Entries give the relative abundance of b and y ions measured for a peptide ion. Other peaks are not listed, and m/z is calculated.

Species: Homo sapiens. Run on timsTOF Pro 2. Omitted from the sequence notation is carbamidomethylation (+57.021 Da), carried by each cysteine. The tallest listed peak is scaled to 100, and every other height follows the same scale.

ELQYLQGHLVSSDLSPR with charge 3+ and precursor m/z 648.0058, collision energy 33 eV
243.134 21 b2
272.172 4 y2
359.204 16 y3
371.193 24 b3
430.727 21 y8^2+
472.288 43 y4
485.243 20 b8^2+
487.269 20 y9^2+
534.256 5 b4
541.785 22 b9^2+
555.799 32 y10^2+
584.309 31 y11^2+
587.315 21 y5
647.340 9 b5
648.339 100 y12^2+
674.347 24 y6
704.881 52 y13^2+
761.379 90 y7
775.398 8 b6
786.412 36 y14^2+
850.442 27 y15^2+
860.447 25 y8
906.984 14 y16^2+
973.531 18 y9
1110.590 4 y10
1167.612 5 y11

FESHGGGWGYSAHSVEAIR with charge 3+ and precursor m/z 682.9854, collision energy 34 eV
277.118 36 b2
308.130 34 b6^2+
359.240 40 y3
364.150 26 b3
406.225 73 y7^2+
441.743 30 y8^2+
458.191 46 b9^2+
485.259 30 y9^2+
488.283 35 y4
501.209 37 b4
558.231 25 b5
566.791 22 y10^2+
587.351 17 y5
595.302 49 y11^2+
674.383 33 y6
687.286 28 b13^2+
716.852 37 y13^2+
730.803 45 b14^2+
745.363 42 y14^2+
773.873 100 y15^2+
811.442 44 y7
842.403 16 y16^2+
858.353 15 b8
880.377 19 b17^2+
882.479 26 y8
885.919 41 y17^2+
915.374 16 b9
969.511 26 y9
1078.438 17 b10
1236.507 15 b12

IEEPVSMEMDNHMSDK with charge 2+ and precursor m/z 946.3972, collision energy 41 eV
262.140 51 y2
372.177 71 b3
480.212 67 y4
568.298 68 b5
617.271 15 y5
655.330 100 b6
731.314 13 y6
786.370 28 b7
846.341 13 y7
915.413 61 b8
977.382 33 y8
1324.497 13 y11
1520.618 28 y13

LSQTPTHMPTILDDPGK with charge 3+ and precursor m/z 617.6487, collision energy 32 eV
301.187 90 y3
383.198 72 b7^2+
416.214 83 y4
448.718 94 b8^2+
478.258 60 y9^2+
531.241 54 y5
543.779 72 y10^2+
547.769 91 b10^2+
612.308 65 y11^2+
644.325 76 y6
662.832 79 y12^2+
711.358 78 y13^2+
757.409 45 y7
761.882 96 y14^2+
852.917 15 b16^2+
858.457 32 y8
869.427 78 y16^2+
896.429 59 b8
955.509 100 y9
1086.550 13 y10
1094.530 42 b10

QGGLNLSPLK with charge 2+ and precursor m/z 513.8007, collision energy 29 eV
243.109 5 b3
260.197 29 y2
356.193 11 b4
357.250 100 y3
444.282 45 y4
470.236 7 b5
557.366 29 y5
583.320 11 b6
670.352 8 b7
671.409 44 y6
767.405 8 b8
784.493 3 y7
841.514 15 y8
880.489 12 b9
898.536 11 y9

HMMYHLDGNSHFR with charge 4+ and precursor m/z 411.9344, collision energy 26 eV
269.107 75 b2
322.187 100 y2
350.638 48 b5^2+
400.147 62 b3
407.180 31 b6^2+
416.688 69 y7^2+
459.246 30 y3
464.694 35 b7^2+
546.278 20 y4
563.211 58 b4
623.292 68 y10^2+
660.321 42 y5
700.269 30 b5
717.343 66 y6
832.370 61 y7
945.454 14 y8

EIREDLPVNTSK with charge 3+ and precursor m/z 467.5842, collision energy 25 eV
323.182 53 y6^2+
335.193 58 y3
379.724 44 y7^2+
427.224 34 b7^2+
449.235 41 y4
528.278 18 b4
548.304 29 y5
636.351 52 y11^2+
643.305 100 b5
645.357 66 y6
756.389 76 b6
758.441 42 y7

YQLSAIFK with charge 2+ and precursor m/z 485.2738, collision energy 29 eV
292.129 27 b2
294.181 49 y2
407.265 99 y3
478.302 22 y4
492.245 41 b4
563.282 24 b5
565.334 50 y5
676.366 38 b6
678.419 100 y6
806.477 22 y7

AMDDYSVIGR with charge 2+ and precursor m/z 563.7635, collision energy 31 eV
232.140 8 y2
318.112 9 b3
345.224 31 y3
433.139 6 b4
444.293 17 y4
531.325 100 y5
596.202 8 b5
683.234 7 b6
694.388 27 y6
809.415 15 y7
924.442 52 y8

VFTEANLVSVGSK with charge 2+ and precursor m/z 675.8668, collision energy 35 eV
247.144 77 b2
291.166 36 y3
348.192 59 b3
390.235 42 y4
477.234 20 b4
477.267 58 y5
548.271 21 b5
576.335 78 y6
662.314 28 b6
689.419 100 y7
775.398 24 b7
803.462 40 y8
874.467 20 b8
874.499 94 y9
961.499 15 b9
1003.542 36 y10
1104.589 46 y11
1251.658 5 y12

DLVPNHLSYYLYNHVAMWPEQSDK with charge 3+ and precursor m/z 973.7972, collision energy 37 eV
229.118 42 b2
328.187 34 b3
349.172 74 y3
477.230 68 y4
539.282 63 b5
703.326 32 y6
789.425 15 b7
802.862 78 y13^2+
865.420 100 b14^2+
889.405 34 y7
914.954 45 b15^2+
1015.993 66 b17^2+
1022.467 15 y16^2+
1109.033 54 b18^2+
1122.525 69 y18^2+
1286.110 88 b21^2+

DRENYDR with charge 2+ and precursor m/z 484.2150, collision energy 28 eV
272.135 13 b2
290.146 7 y2
401.178 23 b3
453.209 36 y3
515.221 52 b4
567.252 45 y4
678.284 44 b5
696.295 56 y5
793.311 100 b6

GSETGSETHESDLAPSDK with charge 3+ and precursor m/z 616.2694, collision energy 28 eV
274.103 11 b3
349.172 19 y3
375.151 11 b4
446.225 79 y4
517.262 29 y5
549.757 29 y10^2+
600.281 22 y11^2+
630.346 18 y6
648.247 17 b7
664.802 37 y12^2+
708.318 5 y13^2+
736.829 100 y14^2+
787.352 58 y15^2+
832.405 5 y8
851.874 49 y16^2+
895.390 11 y17^2+
961.447 11 y9
1098.506 12 y10
1199.554 21 y11

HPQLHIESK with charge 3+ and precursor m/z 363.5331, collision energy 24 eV
234.145 86 y2
235.119 52 b2
307.169 64 y5^2+
363.178 100 b3
363.187 94 y3
427.740 95 y7^2+
428.227 34 b7^2+
476.262 67 b4
476.267 76 y8^2+
476.271 12 y4
613.320 27 b5
613.330 14 y5
726.405 31 b6
726.414 15 y6
854.473 50 y7